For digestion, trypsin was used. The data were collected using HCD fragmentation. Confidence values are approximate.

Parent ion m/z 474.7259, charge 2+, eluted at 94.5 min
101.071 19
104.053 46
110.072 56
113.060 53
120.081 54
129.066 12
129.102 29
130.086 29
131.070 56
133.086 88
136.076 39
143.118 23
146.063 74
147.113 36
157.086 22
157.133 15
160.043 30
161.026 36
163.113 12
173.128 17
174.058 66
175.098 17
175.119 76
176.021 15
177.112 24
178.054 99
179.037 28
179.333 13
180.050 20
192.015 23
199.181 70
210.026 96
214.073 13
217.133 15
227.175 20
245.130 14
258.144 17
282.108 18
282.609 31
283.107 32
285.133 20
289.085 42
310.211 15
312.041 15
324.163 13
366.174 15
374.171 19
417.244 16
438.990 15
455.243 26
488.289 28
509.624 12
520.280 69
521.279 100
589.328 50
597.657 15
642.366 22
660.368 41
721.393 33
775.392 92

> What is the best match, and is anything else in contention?
1) [+42.0106]-MDATALER (99%)

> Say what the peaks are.
- y7, 775.39
- y1, 175.12
- a1, 146.06
- b1, 174.06
- y5, 589.33
- imm M, 104.05
- b2, 289.09
- y6, 660.37
- y3, 417.24

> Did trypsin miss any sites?
No missed cleavages.

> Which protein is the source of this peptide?
Calpain-7 (CAPN7, Q9Y6W3), residues 1 to 8.

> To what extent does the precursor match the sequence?
The computed m/z is 474.7264; the error is therefore -1.0 ppm.

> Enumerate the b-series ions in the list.
b1 and b2.